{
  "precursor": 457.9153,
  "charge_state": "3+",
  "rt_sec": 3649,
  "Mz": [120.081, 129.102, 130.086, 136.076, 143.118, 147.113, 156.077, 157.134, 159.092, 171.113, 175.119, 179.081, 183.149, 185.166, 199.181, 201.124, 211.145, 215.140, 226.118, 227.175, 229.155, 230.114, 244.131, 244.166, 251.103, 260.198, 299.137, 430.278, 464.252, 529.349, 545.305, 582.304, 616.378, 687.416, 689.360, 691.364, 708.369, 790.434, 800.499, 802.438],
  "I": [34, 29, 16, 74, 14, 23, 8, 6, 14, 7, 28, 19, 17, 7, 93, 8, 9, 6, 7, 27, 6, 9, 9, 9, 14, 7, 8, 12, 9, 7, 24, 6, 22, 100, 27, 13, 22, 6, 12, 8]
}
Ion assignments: 147.113 [y1 +K] | 691.364 [y7] | 790.434 [y8 +V] | 464.252 [y9^2 +H] | 211.145 [b2 +PL] | 582.304 [b5 +YAH] | 129.102 [y1-H2O] | 130.086 [y1-NH3] | 183.149 [a2] | 230.114 [int AGT] | 136.076 [immonium Y]
Match: PLYAHVSDLAGTK
Confidence in the match: 0.90
Modifications: none
Formula: C62H98N16O19
Intensity explained: 27%
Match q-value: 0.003
Measured neutral mass: 1370.724 Da
Specificity: one end was not made by the enzyme

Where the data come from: Source species: Sporothrix sp. EVs lyophilized, bead-lysed in 8 M urea, reduced (DTT), alkylated (iodoacetamide), trypsin-digested, stage-tip desalted; nanoLC C18 90-min gradient on Orbitrap Exploris 480, DDA with HCD. Digestion was done with trypsin. Which instrument and fragmentation? Orbitrap Exploris 480 and HCD.